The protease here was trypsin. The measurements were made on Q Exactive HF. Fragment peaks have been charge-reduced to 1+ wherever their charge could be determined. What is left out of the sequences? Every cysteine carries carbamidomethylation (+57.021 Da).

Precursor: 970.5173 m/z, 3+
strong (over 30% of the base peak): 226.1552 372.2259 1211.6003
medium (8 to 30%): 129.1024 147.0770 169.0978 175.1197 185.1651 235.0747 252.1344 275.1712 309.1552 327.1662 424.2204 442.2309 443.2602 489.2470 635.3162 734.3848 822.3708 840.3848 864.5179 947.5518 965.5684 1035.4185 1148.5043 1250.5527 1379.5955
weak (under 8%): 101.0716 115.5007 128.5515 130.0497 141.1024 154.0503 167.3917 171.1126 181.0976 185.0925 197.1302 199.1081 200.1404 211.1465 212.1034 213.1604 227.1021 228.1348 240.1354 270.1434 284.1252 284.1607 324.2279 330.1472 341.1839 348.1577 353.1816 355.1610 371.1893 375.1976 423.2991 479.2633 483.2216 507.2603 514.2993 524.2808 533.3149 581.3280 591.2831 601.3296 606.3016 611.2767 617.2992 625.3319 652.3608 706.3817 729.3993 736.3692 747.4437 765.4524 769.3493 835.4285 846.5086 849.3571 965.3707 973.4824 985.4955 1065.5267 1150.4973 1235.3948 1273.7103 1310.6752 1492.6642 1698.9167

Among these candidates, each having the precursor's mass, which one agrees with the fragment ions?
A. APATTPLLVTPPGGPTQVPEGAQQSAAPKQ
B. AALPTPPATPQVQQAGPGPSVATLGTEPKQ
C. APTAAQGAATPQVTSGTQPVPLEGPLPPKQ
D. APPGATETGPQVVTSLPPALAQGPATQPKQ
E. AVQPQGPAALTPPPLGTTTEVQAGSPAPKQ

A: APATTPLLVTPPGGPTQVPEGAQQSAAPKQ.

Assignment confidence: firm
Interpreted peaks:
101.0716: immonium Q
130.0497: y1-NH3
141.1024: a2
147.0770: y1
169.0978: b2
212.1034: int(PGG)
240.1354: b3
252.1344: int(PPG)
270.1434: int(PAT)
275.1712: y2
284.1252: int(PEG)
309.1552: int(PPGG)
324.2279: int(PLL)
327.1662: int(PTQ)
341.1839: b4
353.1816: int(TPPG)
355.1610: int(PEGA)
372.2259: y3
423.2991: int(PLLV)
424.2204: b5-H2O
442.2309: b5
443.2602: y4
483.2216: int(PEGAQ)
507.2603: int(PPGGPT)
514.2993: y5
581.3280: int(PATTPL)
601.3296: y6
606.3016: y12++
611.2767: int(PEGAQQ)
652.3608: b7
729.3993: y7
747.4437: b8-H2O
765.4524: b8
846.5086: b9-H2O
864.5179: b9
947.5518: b10-H2O
965.5684: b10
985.4955: y10
1211.6003: y12
1273.7103: b14
1310.6752: y13
1698.9167: b18